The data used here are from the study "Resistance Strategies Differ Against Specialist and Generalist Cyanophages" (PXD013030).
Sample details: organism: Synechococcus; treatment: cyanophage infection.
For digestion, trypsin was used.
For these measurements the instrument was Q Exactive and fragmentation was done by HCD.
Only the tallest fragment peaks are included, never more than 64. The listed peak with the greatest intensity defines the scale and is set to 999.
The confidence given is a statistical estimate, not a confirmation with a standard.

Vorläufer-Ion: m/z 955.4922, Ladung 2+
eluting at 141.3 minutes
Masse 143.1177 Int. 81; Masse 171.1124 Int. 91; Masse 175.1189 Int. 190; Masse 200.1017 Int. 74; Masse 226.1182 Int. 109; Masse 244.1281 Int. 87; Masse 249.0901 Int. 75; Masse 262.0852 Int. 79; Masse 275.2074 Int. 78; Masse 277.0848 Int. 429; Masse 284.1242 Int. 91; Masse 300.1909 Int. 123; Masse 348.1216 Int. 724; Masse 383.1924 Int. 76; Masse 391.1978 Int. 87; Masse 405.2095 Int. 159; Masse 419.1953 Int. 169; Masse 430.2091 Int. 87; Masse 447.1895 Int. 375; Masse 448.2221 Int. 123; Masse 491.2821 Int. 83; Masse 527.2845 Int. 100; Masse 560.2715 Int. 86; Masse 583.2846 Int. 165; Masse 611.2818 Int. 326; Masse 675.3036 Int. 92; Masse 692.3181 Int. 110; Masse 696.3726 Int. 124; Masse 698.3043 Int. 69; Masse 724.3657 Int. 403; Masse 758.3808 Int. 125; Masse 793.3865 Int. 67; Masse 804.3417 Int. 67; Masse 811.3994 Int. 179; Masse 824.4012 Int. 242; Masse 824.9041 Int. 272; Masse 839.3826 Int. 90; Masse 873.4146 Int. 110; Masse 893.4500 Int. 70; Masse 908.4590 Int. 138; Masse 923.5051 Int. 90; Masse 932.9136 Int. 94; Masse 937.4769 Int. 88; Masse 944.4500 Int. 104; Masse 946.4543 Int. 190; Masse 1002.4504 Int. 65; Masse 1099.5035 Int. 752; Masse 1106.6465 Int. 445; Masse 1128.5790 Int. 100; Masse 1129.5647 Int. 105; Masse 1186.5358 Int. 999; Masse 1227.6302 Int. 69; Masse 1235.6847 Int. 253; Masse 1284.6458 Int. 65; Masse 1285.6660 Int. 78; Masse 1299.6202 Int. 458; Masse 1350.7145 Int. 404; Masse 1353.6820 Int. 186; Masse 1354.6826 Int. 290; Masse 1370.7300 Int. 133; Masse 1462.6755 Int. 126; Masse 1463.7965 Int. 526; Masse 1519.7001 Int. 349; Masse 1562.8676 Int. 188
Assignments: a2 = 249.09, y2 = 275.21, b2 = 277.08, b3-CH4SO = 284.12, b3 = 348.12, b4-CH4SO = 383.19, a4 = 419.20, b4 = 447.19, y4 = 491.28, b5 = 560.27, b6 = 675.30, b7 = 804.34, y9 = 1106.65, y10 = 1235.68, y11 = 1350.71, y12 = 1463.80, y13 = 1562.87
Suggested sequence: M(ox)EAVLDEP(ox)YILLTDKK, probability 0.70